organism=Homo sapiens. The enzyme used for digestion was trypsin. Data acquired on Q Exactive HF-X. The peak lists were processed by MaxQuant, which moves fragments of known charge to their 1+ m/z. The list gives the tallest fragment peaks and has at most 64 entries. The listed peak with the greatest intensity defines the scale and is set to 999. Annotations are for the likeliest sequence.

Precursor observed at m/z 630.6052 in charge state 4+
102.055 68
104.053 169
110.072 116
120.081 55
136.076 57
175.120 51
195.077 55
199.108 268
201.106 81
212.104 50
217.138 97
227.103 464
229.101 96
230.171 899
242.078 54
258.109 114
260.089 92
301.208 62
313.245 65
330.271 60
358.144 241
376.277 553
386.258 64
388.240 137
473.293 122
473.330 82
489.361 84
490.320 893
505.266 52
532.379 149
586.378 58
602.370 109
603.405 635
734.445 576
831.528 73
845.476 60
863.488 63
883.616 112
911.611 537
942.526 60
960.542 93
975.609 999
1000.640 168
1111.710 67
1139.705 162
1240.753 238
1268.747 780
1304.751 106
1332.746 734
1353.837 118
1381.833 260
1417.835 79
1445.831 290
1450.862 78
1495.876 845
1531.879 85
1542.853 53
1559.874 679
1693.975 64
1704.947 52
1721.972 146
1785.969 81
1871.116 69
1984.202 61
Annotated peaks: 102.06 [Imm-E] | 104.05 [Imm-M] | 199.11 [internal PE-CO] | 201.11 [internal PM-CO] | 212.10 [internal NP] | 227.10 [internal PE] | 229.10 [internal PM] | 230.17 [intact tag] | 358.14 [internal PME] | 376.28 [y1] | 473.29 [y2-NH3] | 490.32 [y2] | 505.27 [b2] | 586.38 [y3-NH3] | 603.41 [y3] | 734.45 [y4] | 845.48 [y5-H2O] | 863.49 [y5] | 911.61 [b4-CH4SO] | 942.53 [y6-H2O] | 960.54 [y6] | 975.61 [b4] | 1139.71 [b6-CH4SO] | 1268.75 [b7-CH4SO] | 1304.75 [a7] | 1332.75 [b7] | 1381.83 [b8-CH4SO] | 1417.84 [a8] | 1445.83 [b8] | 1495.88 [b9-CH4SO] | 1531.88 [a9] | 1542.85 [b9-NH3] | 1559.87 [b9] | 1721.97 [b11-CH4SO] | 1785.97 [b11]
Putative peptide: [TMT6plex]-M[Oxidation]QLK[TMT6plex]PMEINPEMLNK[TMT6plex]
ID confidence: 99%
Modifications: a TMT 6/10/11-plex tag on the N-terminus, oxidation on M1, a TMT 6/10/11-plex tag on K4 and a TMT 6/10/11-plex tag on K15
Mass error: -0.5 ppm
Intensity explained: 81%
From protein: Ubiquitin carboxyl-terminal hydrolase isozyme L1 (UCHL1, P09936)
Position in protein: 1-15
Taxon: Homo sapiens
Measured neutral mass: 2518.392 Da
Order not fixed by the main ion series: M1-Q2, L3-K4, P5-E7